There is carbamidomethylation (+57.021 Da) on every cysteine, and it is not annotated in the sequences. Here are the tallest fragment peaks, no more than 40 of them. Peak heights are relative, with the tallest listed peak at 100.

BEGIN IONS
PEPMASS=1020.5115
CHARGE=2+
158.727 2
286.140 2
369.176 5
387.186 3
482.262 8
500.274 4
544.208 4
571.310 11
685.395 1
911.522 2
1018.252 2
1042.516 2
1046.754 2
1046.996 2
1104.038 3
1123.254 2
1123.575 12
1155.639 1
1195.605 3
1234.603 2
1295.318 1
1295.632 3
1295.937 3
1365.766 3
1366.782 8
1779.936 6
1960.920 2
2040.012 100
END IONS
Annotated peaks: [(1155.64, "y11"), (1365.77, "y13 +PL"), (1779.94, "y17"), (544.21, "b5"), (2040.01, "parent")]
Match: (+42.01)-SMPDAMPLPGVGEELKQAK
Match confidence: 0.60
Measured neutral mass: 2039.008 Da

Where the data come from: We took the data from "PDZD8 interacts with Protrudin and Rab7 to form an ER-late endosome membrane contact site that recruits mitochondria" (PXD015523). Sample: Homo sapiens. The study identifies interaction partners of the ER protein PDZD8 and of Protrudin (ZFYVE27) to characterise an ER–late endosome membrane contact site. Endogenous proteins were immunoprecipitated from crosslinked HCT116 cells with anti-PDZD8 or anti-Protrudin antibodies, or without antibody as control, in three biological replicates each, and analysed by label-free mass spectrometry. Experimental condition: strain: HCT116; material: cells; treatment: DSP crosslinking; extract: immunoprecipitation, on-bead tryptic digest. Protein digestion was performed with trypsin. Run on Q Exactive Plus. Fragment m/z values are singly charged equivalents where a charge could be assigned, and as recorded otherwise.